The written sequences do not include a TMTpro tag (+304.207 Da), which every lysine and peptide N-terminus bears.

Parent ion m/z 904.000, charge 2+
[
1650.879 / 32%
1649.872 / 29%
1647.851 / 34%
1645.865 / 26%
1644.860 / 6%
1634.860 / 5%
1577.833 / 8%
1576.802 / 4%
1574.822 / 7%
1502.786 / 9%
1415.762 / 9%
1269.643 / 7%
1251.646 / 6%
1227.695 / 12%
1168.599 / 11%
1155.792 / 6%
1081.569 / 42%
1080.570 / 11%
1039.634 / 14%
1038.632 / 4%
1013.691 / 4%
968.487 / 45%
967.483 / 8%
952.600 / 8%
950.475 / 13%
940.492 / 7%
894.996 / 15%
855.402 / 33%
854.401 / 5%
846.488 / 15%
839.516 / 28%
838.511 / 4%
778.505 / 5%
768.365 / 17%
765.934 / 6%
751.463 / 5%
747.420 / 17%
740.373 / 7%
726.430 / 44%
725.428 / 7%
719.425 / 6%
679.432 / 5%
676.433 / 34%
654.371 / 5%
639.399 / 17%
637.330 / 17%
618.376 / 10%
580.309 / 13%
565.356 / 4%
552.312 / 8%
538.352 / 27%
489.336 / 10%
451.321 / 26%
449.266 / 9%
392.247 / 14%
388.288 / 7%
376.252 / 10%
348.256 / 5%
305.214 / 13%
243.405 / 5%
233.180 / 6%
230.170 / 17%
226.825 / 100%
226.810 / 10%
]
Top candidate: SGMGMSIISTSK
Confidence: secure
Lower-ranked matches: nothing close
Modifications: only the fixed ones
Calculated mass: 1805.9876 Da
Intensity explained: 48%
Cleavages seen: 11 of 11
Source protein: Small ribosomal subunit protein uS8 (rpsH, Q6MJ26)
Protein positions: 96-107
Organism: Bdellovibrio bacteriovorus
Assignments:
| m/z | ion |
|---|---|
| 968.487 | b7 |
| 726.430 | y4 |
| 1081.569 | b8 |
| 855.402 | b6 |
| 839.516 | y5 |
| 538.352 | y2 |
| 451.321 | y1 |
| 639.399 | y3 |
| 768.365 | b5 |
| 637.330 | b4 |
| 894.996 | prec-H2O++ |
| 392.247 | b1 |
| 1039.634 | y7 |
| 305.214 | intact tag |
| 580.309 | b3 |
| 950.475 | b7-H2O |
| 1227.695 | y9 |
| 1168.599 | b9 |
| 449.266 | b2 |
| 1415.762 | y11 |
| 552.312 | a3 |
| 952.600 | y6 |
| 740.373 | a5 |
| 1269.643 | b10 |
| 940.492 | a7 |
| 1251.646 | b10-H2O |

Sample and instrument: Sample from Bdellovibrio bacteriovorus HD100. Cell pellets boiled in SDS/DTT, SP3 cleanup, trypsin digestion, TMTpro 18-plex labelling with pooled reference, high-pH reversed-phase prefractionation into 9 pools, nano-LC C18 DDA on Orbitrap with HCD. Protein digestion was performed with trypsin. The measurements were made on Orbitrap Fusion Lumos.